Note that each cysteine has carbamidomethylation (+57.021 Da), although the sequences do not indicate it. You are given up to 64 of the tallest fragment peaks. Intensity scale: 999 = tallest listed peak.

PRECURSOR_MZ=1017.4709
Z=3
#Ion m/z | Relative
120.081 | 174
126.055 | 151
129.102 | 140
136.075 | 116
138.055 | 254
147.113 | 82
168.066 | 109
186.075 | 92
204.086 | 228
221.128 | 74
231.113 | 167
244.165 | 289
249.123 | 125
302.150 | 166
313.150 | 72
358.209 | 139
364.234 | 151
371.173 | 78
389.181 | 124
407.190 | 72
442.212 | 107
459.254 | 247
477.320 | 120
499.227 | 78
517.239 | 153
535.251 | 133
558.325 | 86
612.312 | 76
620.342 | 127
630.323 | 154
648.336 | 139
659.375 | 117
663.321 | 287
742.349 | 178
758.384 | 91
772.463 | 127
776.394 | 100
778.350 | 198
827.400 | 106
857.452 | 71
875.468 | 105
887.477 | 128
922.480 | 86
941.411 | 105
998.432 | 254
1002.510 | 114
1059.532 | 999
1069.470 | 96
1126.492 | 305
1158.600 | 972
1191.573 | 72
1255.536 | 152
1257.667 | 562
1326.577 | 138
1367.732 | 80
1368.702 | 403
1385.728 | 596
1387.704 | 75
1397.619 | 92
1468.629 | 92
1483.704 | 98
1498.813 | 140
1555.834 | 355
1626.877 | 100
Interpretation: IHLLPSM(+15.99)NPDGYEVAAAEGAGYN(+0.98)GWTSGR [very likely]; IHLLP(+15.99)SMNPDGYEVAAAEGAGYN(+0.98)GWTSGR [long shot]
Localization is not certain.
Mods: oxidation on M7 and deamidation on N23
Monoisotopic mass: 3049.3876 Da
Error: +1.1 ppm
Cleavages seen: 14 of 28
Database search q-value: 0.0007
Order not shown by the fragments: I1-L3, P5-N8, P9-G11, Y12-E13, V14-A15, G24-R29
Assigned peaks (top candidate): [(136.08, "immonium Y"), (302.15, "y3-NH3"), (364.23, "b3"), (477.32, "b4"), (663.32, "y6"), (742.35, "b13²⁺"), (778.35, "y7"), (827.40, "b15²⁺"), (922.48, "b8"), (941.41, "y8"), (998.43, "y9"), (1002.51, "b9-NH3"), (1069.47, "y10"), (1126.49, "y11"), (1191.57, "b11"), (1255.54, "y12"), (1326.58, "y13"), (1397.62, "y14"), (1483.70, "b13")]

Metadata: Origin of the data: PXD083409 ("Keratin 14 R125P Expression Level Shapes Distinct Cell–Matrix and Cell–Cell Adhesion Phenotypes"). The sample under study is from Homo sapiens. Sample details: material: integrin adhesion complexes from keratinocytes; time: 72 h culture; extract: DTBP-crosslinked integrin adhesion complex isolation, in-gel trypsin digestion. Proteins were cut into peptides with trypsin. Run on Q Exactive HF.